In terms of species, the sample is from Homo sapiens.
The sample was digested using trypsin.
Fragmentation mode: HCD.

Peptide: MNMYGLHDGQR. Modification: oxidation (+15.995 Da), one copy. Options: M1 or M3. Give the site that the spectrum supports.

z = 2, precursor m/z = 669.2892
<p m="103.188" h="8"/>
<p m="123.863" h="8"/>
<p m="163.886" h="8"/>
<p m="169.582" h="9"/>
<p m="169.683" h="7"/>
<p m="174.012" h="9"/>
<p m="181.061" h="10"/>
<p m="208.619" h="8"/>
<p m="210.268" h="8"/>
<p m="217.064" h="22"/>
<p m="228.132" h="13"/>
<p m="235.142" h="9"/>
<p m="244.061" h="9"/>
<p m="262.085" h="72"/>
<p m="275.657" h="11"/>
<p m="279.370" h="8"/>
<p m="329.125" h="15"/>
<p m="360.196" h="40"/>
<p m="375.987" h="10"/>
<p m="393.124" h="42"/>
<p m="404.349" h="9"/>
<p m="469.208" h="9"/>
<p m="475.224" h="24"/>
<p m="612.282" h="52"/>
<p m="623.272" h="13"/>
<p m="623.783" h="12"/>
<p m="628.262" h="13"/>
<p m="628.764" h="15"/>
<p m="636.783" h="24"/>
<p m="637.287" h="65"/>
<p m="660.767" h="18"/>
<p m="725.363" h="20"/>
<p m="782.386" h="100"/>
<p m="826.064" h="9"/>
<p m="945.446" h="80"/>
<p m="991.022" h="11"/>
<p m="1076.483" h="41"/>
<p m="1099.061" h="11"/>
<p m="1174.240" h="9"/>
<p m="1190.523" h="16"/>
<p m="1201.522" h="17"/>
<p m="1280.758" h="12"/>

The site is M1, that is, M[Oxidation]NMYGLHDGQR. Supporting ion data: b2 at 262.085, y9 at 1076.483 and y10 at 1190.523. Fit: M1, not M3.

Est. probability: 0.99
Annotation: 262.085 b2; 329.125 b3-CH4SO; 360.196 y3; 393.124 b3; 475.224 y4; 612.282 y5; 637.287 prec-CH4SO++; 660.767 prec-NH3++; 725.363 y6; 782.386 y7; 945.446 y8; 1076.483 y9; 1190.523 y10